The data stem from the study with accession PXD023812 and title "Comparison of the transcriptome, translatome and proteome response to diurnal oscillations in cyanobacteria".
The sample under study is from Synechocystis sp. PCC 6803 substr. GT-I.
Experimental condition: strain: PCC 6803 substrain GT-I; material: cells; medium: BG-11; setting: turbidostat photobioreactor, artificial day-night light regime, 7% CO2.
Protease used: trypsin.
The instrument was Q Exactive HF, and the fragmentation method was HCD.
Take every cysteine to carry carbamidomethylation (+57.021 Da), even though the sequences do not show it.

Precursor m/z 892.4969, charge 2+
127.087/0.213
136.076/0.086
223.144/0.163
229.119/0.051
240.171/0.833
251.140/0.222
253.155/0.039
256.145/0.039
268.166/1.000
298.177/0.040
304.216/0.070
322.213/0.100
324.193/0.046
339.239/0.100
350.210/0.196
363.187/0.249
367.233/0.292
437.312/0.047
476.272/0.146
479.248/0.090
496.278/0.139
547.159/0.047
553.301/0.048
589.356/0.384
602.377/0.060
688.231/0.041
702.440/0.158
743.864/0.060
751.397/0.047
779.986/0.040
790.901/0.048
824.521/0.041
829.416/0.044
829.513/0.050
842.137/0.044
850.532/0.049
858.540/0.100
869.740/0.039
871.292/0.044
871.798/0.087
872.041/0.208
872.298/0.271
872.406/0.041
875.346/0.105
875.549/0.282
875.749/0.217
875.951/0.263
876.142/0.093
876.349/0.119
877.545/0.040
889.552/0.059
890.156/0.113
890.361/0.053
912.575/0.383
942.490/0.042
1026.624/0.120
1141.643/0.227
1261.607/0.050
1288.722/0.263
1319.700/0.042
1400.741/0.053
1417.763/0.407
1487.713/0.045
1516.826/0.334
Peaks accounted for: y(3) = 363.187; y(4) = 476.272; y(5) = 589.356; y(6) = 702.440; y(8) = 912.575; y(9) = 1026.624; y(10) = 1141.643; y(11) = 1288.722; y(12) = 1417.763; y(13) = 1516.826; b(2) = 268.166; b(3) = 367.233; b(4) = 496.278; b(7) = 872.406; y(12)-NH3 = 1400.741; b(2)-NH3 = 251.140; b(3)-NH3 = 350.210; b(4)-NH3 = 479.248; a(1) = 127.087; a(2) = 240.171; a(3) = 339.239; internal-VE = 229.119; internal-PLIL = 437.312
Suggested sequence: [+26.0157]-QLVEFDNPLILITDK
Chance of being right: 0.70
Measured neutral mass: 1782.979 Da